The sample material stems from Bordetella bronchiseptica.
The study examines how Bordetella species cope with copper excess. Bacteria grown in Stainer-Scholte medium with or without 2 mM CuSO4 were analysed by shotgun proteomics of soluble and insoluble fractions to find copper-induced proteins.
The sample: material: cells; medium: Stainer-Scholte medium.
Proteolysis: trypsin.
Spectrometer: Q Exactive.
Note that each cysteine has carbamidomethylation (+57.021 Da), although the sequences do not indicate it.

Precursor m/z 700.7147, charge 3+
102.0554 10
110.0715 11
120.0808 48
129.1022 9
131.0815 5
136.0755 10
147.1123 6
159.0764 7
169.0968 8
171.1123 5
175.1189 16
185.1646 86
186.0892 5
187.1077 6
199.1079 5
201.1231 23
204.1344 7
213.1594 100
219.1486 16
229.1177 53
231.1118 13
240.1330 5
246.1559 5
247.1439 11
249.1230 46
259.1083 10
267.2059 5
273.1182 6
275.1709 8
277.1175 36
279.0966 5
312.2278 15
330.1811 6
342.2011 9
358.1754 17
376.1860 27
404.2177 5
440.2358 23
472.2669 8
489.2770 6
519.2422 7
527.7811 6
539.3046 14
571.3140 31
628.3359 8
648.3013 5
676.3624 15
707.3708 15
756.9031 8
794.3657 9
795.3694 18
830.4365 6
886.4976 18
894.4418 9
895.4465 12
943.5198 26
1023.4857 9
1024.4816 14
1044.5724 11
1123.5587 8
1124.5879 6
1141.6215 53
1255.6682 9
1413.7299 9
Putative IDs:
#1 VLVEFVSANPTGPLHVGHAR, probability 0.99
Molecular formula: C95H150N28O26; Error: -2.5 ppm; Share of listed intensity explained: 68%; Bonds covered: 15 of 19; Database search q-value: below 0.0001; Protein: Arginine--tRNA ligase (argS, Q7WDQ0); Observed mass: 2099.122 Da; Order taken from the database: V1-L2, S7-A8, P13-L14, G17-H18
Peaks accounted for:
102.0554  imm(E)
110.0715  imm(H)
120.0808  imm(F)
131.0815  internal SA-CO
159.0764  internal SA
169.0968  internal VS-H2O
171.1123  internal PT-CO
175.1189  y1
185.1646  a2
187.1077  internal VS
199.1079  internal PT
201.1231  internal VE-CO
213.1594  b2
219.1486  internal FV-CO
229.1177  internal VE
246.1559  y2
247.1439  internal FV
273.1182  internal SAN
312.2278  b3
342.2011  internal LVE
440.2358  y4
472.2669  y9^2
539.3046  y5
571.3140  y11^2
628.3359  y12^2
676.3624  y6
707.3708  y14^2
756.9031  y15^2
830.4365  y16^2
886.4976  y8
943.5198  y9
1044.5724  y10
1124.5879  y11-NH3
1141.6215  y11
1255.6682  y12
1413.7299  y14
Looks chimeric with: EFVEVFQDEAGK, charge 2, m/z 699.33; its peaks: y1 147.1123, y2 204.1344, y3 275.1709, b2 277.1175, b3 376.1860, y5 519.2422, y7 794.3657